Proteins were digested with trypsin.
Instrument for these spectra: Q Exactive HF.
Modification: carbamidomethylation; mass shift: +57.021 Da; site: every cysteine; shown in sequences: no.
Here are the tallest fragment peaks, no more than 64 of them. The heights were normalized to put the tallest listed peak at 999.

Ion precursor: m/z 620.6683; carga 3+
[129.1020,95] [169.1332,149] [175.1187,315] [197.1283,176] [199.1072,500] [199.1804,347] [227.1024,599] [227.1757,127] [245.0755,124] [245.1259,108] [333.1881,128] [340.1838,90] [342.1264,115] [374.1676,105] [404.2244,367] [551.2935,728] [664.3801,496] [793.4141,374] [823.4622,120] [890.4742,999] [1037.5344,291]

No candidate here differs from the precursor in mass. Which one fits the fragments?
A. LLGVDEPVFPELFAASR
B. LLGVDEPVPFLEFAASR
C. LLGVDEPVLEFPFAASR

A; LLGVDEPVFPELFAASR. Matched b and y fragment ions: 10 for A, 8 for B and 7 for C.

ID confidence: very high
Ion assignments: y1 = 175.1187; y3 = 333.1881; y4 = 404.2244; y5 = 551.2935; y6 = 664.3801; y7 = 793.4141; y8 = 890.4742; y9 = 1037.5344; b2 = 227.1757; b8 = 823.4622; y2-17 = 245.1259; a2 = 199.1804; PV-28 internal = 169.1332; PV internal = 197.1283; EP-28 internal = 199.1072; EP internal = 227.1024; DE internal = 245.0755; PEL internal = 340.1838